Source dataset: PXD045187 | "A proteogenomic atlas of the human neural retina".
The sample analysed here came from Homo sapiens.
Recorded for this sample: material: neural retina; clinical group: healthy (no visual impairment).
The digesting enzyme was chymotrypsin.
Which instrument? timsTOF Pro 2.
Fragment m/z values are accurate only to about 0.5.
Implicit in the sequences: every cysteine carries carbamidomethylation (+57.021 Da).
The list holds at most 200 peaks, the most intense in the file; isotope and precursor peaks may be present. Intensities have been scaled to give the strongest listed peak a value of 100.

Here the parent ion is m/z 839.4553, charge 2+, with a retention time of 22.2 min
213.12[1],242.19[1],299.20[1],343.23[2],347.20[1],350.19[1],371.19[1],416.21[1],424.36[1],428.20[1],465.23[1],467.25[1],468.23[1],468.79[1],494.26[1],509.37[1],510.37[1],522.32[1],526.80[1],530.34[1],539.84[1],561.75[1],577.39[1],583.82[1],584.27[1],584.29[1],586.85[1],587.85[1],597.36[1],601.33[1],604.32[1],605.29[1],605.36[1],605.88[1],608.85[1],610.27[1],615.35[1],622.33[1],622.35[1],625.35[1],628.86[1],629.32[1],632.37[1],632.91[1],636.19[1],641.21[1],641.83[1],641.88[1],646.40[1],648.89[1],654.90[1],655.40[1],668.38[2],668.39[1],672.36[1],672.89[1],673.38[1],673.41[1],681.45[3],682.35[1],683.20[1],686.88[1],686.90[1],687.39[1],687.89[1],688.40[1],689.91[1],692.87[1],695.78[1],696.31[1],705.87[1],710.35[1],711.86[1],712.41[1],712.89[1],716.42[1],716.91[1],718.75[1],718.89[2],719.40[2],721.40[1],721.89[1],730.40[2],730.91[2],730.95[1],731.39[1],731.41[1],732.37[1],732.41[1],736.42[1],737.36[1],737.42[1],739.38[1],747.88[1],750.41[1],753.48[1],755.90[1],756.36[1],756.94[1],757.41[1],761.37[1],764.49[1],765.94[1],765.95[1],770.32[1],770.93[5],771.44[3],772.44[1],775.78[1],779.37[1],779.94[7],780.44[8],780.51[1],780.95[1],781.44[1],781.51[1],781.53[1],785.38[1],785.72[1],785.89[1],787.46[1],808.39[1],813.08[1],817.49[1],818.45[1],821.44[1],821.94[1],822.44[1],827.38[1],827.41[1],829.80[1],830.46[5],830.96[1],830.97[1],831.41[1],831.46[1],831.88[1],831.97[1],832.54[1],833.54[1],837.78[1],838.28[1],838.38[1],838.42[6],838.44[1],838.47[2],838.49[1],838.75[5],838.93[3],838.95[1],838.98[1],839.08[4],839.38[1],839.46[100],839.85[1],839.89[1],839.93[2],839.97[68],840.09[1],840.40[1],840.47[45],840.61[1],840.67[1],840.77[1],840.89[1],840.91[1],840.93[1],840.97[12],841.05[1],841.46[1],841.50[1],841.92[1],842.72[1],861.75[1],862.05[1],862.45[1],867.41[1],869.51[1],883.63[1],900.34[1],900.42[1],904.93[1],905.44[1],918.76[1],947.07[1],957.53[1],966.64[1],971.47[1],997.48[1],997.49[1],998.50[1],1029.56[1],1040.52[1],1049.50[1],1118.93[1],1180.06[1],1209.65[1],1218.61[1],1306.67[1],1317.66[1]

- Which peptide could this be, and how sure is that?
  LQTPKIVADKDYSVT, probability 0.99

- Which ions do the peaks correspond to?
  b2 242.19, b3 343.23, y5 584.27, y12++ 668.38, b6 681.45, b6 iso1 682.35, y6 712.41, y13++ 718.89, b14++ 779.94, b7 780.44, y7 827.38, precursor-H2O++ 830.46, b9 966.64, y9 997.48, b11 1209.65

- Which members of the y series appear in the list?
  y5, y6, y7, y9, y12 and y13.

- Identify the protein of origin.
  L-lactate dehydrogenase B chain (LDHB, P07195), residues 73 to 87.

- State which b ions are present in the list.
  b2, b3, b6, b7, b9, b11 and b14.